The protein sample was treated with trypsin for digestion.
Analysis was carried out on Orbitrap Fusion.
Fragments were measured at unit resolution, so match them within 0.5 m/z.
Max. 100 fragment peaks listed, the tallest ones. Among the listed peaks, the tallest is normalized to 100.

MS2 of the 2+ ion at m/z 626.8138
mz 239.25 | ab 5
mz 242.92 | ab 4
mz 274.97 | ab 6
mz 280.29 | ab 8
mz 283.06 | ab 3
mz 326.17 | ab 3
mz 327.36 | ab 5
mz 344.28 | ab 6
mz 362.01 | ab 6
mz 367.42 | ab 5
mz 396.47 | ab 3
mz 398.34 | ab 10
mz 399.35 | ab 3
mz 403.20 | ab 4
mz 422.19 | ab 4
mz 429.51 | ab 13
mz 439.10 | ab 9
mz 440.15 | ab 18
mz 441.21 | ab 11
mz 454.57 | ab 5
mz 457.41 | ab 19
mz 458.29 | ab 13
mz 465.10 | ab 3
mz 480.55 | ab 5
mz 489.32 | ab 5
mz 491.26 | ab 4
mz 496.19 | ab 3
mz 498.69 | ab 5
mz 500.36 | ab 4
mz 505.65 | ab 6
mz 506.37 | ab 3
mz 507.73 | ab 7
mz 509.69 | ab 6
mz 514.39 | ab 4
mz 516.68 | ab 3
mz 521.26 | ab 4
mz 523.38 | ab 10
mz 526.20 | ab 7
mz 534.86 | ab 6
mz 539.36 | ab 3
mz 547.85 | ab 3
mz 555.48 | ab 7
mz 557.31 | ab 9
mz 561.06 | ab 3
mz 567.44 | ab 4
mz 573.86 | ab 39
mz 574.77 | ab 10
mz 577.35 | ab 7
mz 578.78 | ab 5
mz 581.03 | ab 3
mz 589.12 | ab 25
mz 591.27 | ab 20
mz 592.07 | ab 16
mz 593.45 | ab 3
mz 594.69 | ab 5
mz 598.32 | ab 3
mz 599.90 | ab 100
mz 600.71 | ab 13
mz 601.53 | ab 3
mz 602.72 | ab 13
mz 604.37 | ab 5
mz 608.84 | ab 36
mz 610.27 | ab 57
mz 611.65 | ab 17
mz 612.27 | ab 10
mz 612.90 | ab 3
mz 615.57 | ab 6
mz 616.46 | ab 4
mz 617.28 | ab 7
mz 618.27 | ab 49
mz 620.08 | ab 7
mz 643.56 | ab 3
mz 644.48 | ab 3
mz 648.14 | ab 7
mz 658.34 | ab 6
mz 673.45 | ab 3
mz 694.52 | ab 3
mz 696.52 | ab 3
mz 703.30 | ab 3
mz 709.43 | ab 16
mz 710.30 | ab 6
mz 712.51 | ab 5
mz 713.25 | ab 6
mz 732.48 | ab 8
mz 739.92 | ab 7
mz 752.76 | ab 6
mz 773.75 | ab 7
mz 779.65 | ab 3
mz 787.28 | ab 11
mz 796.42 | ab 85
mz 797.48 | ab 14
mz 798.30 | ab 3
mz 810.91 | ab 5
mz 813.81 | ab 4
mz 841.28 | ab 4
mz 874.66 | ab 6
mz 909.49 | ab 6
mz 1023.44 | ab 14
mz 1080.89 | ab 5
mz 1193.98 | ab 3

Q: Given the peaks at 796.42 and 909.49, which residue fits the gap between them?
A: Gap of 113.07 observed, consistent with residue mass 113.08 for leucine or isoleucine (L/I).

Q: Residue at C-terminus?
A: Residue: lysine (K).

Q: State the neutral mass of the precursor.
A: The m/z less the proton mass (1.00728), all multiplied by 2, is 1251.613 Da.

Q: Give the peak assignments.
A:
422.19  y3
523.38  y4
610.27  y5
709.43  y6
796.42  y7
909.49  y8
1023.44  y9
344.28  b4
457.41  b5
326.17  b4-H2O
439.10  b5-H2O
440.15  b5-NH3
618.27  p-H2O++
710.30  y6 M+1
797.48  y7 M+1

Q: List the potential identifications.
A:
1) TGANISVSTM(ox)QK | near certain

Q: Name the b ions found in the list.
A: b4 and b5.

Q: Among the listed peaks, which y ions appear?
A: y3, y4, y5, y6, y7, y8 and y9.